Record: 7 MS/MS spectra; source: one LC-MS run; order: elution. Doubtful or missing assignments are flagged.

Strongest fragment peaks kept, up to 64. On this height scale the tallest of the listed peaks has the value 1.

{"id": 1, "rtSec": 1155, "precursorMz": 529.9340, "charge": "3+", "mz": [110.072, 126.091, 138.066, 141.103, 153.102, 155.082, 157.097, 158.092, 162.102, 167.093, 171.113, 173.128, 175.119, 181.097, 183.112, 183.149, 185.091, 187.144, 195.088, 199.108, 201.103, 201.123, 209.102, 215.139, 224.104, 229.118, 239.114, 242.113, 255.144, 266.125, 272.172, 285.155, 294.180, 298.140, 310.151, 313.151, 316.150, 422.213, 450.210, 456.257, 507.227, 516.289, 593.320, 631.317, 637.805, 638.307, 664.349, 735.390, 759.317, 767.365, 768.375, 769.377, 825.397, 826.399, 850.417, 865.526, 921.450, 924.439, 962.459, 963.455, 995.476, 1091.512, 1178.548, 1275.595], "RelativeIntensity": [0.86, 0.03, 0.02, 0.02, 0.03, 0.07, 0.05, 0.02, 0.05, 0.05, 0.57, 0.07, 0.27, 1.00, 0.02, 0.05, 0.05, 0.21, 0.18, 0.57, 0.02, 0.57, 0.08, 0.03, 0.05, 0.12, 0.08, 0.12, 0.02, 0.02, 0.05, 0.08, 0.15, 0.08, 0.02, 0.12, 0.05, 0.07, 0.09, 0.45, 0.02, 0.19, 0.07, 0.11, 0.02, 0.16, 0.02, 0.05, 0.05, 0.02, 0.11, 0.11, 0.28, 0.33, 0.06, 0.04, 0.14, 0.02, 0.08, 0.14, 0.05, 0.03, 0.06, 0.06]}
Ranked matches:
- DLSLTHADAAHPSPR: 0.99
Mods: none
Chemical formula: C67H106N22O23
Precursor neutral mass: 1586.780 Da
Annotated peaks: 175.119: y1, 272.172: y2, 456.257: y4, 593.320: y5, 664.349: y6, 735.390: y7, 850.417: y8, 921.450: y9, 229.118: b2, 316.150: b3, 924.439: b9, 995.476: b10, 158.092: y1-NH3, 255.144: y2-NH3, 298.140: b3-H2O, 201.123: a2, 310.151: internal THA, 110.072: immonium H

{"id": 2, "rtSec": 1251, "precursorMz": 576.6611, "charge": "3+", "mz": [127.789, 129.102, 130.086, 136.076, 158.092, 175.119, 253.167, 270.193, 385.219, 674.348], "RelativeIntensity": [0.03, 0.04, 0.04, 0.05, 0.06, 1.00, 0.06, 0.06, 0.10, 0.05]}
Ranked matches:
- LRDLFRPRPVSTDR: 0.90
Mods: none
Chemical formula: C75H126N26O21
Precursor neutral mass: 1726.961 Da
Annotated peaks: 175.119: y1, 674.348: y6, 270.193: b2, 385.219: b3, 158.092: y1-NH3, 253.167: b2-NH3

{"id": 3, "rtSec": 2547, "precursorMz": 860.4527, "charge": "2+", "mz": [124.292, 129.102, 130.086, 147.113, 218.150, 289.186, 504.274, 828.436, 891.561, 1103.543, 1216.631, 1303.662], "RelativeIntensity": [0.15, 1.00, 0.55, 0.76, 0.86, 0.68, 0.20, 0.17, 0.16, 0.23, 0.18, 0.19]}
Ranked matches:
- LLDRDM[Oxidation]TIELSQAAK: 0.90
Mods: oxidation on M6
Chemical formula: C72H126N20O26S
Precursor neutral mass: 1718.891 Da
Annotated peaks: 147.113: y1, 218.150: y2, 289.186: y3, 504.274: y5, 1103.543: b9, 1216.631: b10, 1303.662: b11, 129.102: y1-H2O, 130.086: y1-NH3

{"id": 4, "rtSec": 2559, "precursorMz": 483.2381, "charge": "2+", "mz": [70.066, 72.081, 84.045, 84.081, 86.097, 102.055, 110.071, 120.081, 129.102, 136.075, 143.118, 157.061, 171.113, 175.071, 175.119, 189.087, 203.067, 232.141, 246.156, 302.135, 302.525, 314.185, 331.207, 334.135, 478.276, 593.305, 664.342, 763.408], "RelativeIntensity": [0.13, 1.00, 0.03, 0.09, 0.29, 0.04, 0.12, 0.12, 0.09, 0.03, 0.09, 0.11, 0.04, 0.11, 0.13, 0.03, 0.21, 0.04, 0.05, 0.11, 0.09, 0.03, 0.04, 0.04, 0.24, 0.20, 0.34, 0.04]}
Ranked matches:
- SDVADFVGR: 0.99
Mods: none
Chemical formula: C41H64N12O15
Precursor neutral mass: 964.462 Da
Annotated peaks: 175.119: y1, 232.141: y2, 331.207: y3, 478.276: y4, 593.305: y5, 664.342: y6, 763.408: y7, 203.067: b2, 302.135: b3, 314.185: y3-NH3, 175.071: a2, 143.118: internal VA-CO, 171.113: internal VA, 72.081: immonium V, 120.081: immonium F

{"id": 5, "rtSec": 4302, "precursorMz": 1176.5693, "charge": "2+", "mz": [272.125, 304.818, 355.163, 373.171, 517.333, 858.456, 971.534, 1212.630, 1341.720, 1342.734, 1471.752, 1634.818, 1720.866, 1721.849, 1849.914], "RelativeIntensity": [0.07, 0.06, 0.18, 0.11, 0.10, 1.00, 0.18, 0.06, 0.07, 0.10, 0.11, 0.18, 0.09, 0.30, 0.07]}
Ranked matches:
- GDVTMGASYEIQEIPEDLKEK: 0.90
Mods: none
Chemical formula: C101H162N24O38S
Precursor neutral mass: 2351.124 Da
Annotated peaks: 517.333: y4, 858.456: y7, 971.534: y8, 1341.720: y11, 1720.866: y14, 272.125: b3, 373.171: b4, 355.163: b4-H2O, 1342.734: y11 M+1

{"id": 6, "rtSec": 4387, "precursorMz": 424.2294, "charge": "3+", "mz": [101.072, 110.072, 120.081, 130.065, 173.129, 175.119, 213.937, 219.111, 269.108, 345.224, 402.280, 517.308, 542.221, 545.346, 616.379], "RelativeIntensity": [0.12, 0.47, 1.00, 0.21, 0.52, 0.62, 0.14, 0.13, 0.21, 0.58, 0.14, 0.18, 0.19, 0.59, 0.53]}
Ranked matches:
- HMSWLASIGLR: 0.99
Mods: none
Chemical formula: C57H91N17O14S
Precursor neutral mass: 1269.666 Da
Annotated peaks: 175.119: y1, 345.224: y3, 545.346: y5, 616.379: y6, 269.108: b2, 542.221: b4, 110.072: immonium H

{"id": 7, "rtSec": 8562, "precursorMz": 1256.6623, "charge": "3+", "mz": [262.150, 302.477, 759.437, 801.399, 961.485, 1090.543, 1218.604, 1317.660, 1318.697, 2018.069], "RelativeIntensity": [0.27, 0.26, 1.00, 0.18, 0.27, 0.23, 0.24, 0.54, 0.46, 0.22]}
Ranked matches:
- ITSVEEIAALPLVGSDVTIGDVATVVQESDPVTSISR: 0.60
- other: 0.40
Precursor neutral mass: 3766.965 Da
Annotated peaks: 262.150: y2, 759.437: y7, 961.485: y9, 1090.543: y10, 1218.604: y11, 1317.660: y12

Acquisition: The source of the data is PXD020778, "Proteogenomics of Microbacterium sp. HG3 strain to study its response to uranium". organism=Microbacterium sp. Sample details: strain: HG3. Proteins were digested with trypsin. Data acquired on Q Exactive HF.